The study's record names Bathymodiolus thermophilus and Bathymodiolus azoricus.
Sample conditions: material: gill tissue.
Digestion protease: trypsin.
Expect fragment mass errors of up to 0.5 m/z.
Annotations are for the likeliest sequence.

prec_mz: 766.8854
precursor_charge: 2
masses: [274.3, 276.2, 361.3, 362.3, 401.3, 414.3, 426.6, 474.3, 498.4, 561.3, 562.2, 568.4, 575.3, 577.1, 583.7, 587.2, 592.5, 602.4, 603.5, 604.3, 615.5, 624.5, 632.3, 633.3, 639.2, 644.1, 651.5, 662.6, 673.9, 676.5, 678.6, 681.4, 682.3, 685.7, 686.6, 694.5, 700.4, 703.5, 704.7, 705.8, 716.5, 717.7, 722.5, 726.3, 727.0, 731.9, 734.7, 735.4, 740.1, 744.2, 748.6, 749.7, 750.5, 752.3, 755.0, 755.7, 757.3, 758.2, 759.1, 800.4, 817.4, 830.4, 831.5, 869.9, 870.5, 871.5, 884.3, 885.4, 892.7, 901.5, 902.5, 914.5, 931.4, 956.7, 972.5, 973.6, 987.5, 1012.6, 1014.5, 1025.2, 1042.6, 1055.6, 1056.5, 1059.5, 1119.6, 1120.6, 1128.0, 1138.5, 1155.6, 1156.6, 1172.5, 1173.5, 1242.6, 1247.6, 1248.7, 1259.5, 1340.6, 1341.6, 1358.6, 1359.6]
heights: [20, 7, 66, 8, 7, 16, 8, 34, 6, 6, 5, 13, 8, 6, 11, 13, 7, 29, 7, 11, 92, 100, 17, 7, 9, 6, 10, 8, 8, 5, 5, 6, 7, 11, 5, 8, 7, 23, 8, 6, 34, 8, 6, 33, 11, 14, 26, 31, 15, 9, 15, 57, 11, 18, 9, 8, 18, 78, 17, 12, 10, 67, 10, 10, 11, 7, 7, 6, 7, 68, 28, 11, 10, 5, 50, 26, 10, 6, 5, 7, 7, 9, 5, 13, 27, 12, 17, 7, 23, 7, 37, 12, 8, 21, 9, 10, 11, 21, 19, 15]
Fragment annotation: 274.3: y(2)+ +VR, 361.3: y(3)+ +S, 474.3: y(4)+ +L, 602.4: y(5)+ +Q, 716.5: y(6)+ +N, 830.4: y(7)+ +N, 901.5: y(8)+ +A, 972.5: y(9)+ +A, 1119.6: y(10)+ +M(ox), 1247.6: y(11)+ +Q, 624.5: y(11)++, 673.9: y(12)++ +V, 414.3: b(3)+ +WVQ, 561.3: b(4)+ +M(ox), 632.3: b(5)+ +A, 703.5: b(6)+ +A, 817.4: b(7)+ +N, 931.4: b(8)+ +N, 1059.5: b(9)+ +Q, 1172.5: b(10)+ +L, 1259.5: b(11)+ +S, 1358.6: b(12)+ +V, 800.4: b(7)-NH3+, 1155.6: b(10)-NH3+, 1242.6: b(11)-NH3+, 1340.6: b(12)-H2O+, 1341.6: b(12)-NH3+, 604.3: a(5)+, 758.2: parent-H2O++, 362.3: y(3)+ 13C, 603.5: y(5)+ 13C, 633.3: b(5)+ 13C, 717.7: y(6)+ 13C, 831.5: y(7)+ 13C, 902.5: y(8)+ 13C, 973.6: y(9)+ 13C, 1120.6: y(10)+ 13C, 1156.6: b(10)-NH3+ 13C, 1173.5: b(10)+ 13C, 1248.7: y(11)+ 13C, 1359.6: b(12)+ 13C
Sequence: WVQM(ox)AANNQLSVR (very high)
Chemical formula: C65H105N21O20S; Monoisotopic mass: 1531.7565 Da; Precursor error: -0.2 ppm; Intensity explained: 58%; Bond coverage: 12 of 12; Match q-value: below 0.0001; Order taken from the database: none